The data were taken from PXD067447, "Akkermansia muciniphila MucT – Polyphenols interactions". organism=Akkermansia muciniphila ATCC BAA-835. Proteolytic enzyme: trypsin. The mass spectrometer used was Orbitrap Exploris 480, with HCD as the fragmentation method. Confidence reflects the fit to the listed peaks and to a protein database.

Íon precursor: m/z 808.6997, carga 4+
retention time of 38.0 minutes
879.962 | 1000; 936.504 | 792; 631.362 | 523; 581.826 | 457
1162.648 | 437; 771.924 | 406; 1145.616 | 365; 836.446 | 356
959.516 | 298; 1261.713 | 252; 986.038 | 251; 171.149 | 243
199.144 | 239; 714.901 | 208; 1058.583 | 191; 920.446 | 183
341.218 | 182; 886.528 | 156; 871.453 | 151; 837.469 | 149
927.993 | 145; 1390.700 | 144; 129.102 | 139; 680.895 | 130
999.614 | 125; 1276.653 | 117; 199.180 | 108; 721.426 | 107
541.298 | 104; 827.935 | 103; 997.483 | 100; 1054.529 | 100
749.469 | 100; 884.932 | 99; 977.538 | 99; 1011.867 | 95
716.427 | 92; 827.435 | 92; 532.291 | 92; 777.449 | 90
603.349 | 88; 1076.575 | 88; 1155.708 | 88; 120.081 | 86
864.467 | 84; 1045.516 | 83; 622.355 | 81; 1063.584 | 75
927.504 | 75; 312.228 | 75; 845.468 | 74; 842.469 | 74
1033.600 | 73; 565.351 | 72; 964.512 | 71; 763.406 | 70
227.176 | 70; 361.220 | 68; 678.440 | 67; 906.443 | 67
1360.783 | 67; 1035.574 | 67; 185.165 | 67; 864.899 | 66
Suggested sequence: VVLNDPKAPVEVVLSENGSEGVIHALVYRK - 0.99
Error: +1.0 ppm | From protein: ATP-dependent zinc metalloprotease FtsH (ftsH, B2UMY1)
What each peak is: y1-H2O 129.102; a2 171.149; b2 199.144; b3 312.228; b5 541.298; y4 565.351; b11^2+ 581.826; b12-H2O^2+ 622.355; b12^2+ 631.362; b13^2+ 680.895; y13^2+ 714.901; y6 749.469; y14-NH3^2+ 763.406; y14^2+ 771.924; y15-H2O^2+ 827.435; y15-NH3^2+ 827.935; y15^2+ 836.446; b16^2+ 845.468; y16-NH3^2+ 871.453; y16^2+ 879.962; y7 886.528; y17-H2O^2+ 927.504; y17-NH3^2+ 927.993; y17^2+ 936.504; y18^2+ 986.038; y8 999.614; b10 1033.600; y19^2+ 1035.574; b11-NH3 1145.616; y10 1155.708; b11 1162.648; b12 1261.713; b13 1360.783
Probable second peptide in the scan: LLNMSVNEIELSVR [z=2] - b2 227.176; b3 341.218; y3 361.220; y5 603.349; y6 716.427; y8 959.516; y9 1058.583; y11 1276.653; y12 1390.700